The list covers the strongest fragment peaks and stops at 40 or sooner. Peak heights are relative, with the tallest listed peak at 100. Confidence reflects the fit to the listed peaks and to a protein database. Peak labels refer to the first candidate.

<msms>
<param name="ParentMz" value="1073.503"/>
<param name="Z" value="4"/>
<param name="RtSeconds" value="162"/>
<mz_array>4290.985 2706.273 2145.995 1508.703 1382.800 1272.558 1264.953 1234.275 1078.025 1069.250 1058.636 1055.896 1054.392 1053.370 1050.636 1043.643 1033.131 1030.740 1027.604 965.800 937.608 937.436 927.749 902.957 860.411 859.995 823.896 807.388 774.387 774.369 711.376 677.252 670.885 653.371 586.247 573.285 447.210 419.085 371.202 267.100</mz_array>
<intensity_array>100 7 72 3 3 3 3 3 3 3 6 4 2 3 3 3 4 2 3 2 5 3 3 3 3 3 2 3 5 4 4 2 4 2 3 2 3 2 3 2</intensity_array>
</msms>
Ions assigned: 371.202 (y3); 774.369 (y7); 937.436 (y8); 2706.273 (y22); 1030.740 (y34⁴⁺); 1069.250 (prec-NH3⁴⁺); 2145.995 (prec²⁺); 4290.985 (prec)
Candidates: {"GNPSFYFEDKDTAIFEFELERENLLSDFYSNTTSHK": "possible"}
Measured neutral mass: 4289.983 Da

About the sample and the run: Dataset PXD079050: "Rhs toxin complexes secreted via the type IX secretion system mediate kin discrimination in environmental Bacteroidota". Sampled organism(s): Chryseobacterium nematophagum. Protease used: trypsin. Mass spectrometer used: timsTOF HT.